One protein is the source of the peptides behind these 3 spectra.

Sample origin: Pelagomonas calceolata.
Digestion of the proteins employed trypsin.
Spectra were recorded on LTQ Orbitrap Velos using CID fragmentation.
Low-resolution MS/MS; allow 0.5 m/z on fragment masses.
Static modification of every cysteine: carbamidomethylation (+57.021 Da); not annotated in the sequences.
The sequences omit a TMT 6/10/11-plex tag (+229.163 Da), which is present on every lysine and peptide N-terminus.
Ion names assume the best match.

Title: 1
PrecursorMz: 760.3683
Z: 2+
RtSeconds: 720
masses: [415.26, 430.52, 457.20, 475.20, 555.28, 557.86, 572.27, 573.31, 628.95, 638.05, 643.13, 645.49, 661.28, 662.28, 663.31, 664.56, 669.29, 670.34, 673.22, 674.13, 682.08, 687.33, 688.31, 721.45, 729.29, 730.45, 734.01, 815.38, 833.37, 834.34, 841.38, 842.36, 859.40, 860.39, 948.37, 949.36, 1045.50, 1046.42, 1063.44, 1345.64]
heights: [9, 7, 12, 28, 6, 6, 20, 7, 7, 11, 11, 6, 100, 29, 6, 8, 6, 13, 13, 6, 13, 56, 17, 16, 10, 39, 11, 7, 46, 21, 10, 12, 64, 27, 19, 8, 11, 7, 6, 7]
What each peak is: 475.20 y5; 661.28 y7; 833.37 y9; 948.37 y10; 1063.44 y11; 572.27 b3; 687.33 b4; 859.40 b6; 1045.50 b8; 638.05 b11^2; 1345.64 b12; 673.22 b12^2; 815.38 y9-H2O; 555.28 b3-NH3; 669.29 b4-H2O; 670.34 b4-NH3; 841.38 b6-H2O; 842.36 b6-NH3; 457.20 b2 or y5-H2O; 573.31 b3 isotope; 662.28 y7 isotope; 688.31 b4 isotope; 834.34 y9 isotope; 860.39 b6 isotope; 949.36 y10 isotope
Likeliest peptide: ARDDGDGESAAAR [almost certain]

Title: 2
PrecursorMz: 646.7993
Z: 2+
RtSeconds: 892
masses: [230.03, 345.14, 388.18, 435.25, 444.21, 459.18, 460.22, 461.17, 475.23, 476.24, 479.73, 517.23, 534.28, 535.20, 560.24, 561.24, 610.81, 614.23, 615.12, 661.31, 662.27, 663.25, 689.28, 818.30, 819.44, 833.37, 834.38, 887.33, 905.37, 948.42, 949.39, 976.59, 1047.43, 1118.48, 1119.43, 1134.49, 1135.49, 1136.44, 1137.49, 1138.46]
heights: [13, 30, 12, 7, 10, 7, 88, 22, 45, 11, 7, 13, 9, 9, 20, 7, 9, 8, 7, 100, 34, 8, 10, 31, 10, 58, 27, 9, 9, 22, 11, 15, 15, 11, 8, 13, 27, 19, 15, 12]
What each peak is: 388.18 y4; 475.23 y5; 661.31 y7; 833.37 y9; 948.42 y10; 345.14 b1; 460.22 b2; 517.23 b3; 689.28 b5; 818.30 b6; 905.37 b7; 1047.43 b9; 1118.48 b10; 614.23 b4-H2O; 887.33 b7-H2O; 461.17 b2 isotope; 476.24 y5 isotope; 662.27 y7 isotope; 819.44 b6 isotope; 834.38 y9 isotope; 949.39 y10 isotope; 1119.43 b10 isotope
Likeliest peptide: DDGDGESAAAR [almost certain]

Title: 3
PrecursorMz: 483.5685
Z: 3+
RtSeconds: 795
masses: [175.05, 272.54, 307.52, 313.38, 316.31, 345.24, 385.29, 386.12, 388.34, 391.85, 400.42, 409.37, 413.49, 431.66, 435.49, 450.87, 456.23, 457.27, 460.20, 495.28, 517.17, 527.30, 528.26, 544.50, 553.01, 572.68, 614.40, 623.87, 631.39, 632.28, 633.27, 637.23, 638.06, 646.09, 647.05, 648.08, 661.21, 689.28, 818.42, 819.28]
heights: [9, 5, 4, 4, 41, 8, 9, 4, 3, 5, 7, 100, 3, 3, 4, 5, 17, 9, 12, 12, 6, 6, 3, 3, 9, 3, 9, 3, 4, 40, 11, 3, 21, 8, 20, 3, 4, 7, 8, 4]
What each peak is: 175.05 y1; 631.39 y6; 316.31 y6^2; 409.37 y8^2; 495.28 y10^2; 553.01 y11^2; 345.24 b1; 460.20 b2; 517.17 b3; 632.28 b4; 689.28 b5; 818.42 b6; 638.06 b11^2; 385.29 y3-NH3; 456.23 y4-NH3; 527.30 y5-NH3; 614.40 y6-NH3 or b4-H2O; 633.27 b4 isotope; 819.28 b6 isotope
Likeliest peptide: DDGDGESAAARR [almost certain]

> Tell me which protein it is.
S1 motif domain-containing protein (PCAL00307_LOCUS4594, A0A7S3ZNT6).

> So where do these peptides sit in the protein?
ARDDGDGESAAAR (270-282), DDGDGESAAAR (272-282), DDGDGESAAARR (272-283).

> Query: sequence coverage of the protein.
The covered part amounts to 14 of 343 residues (4%).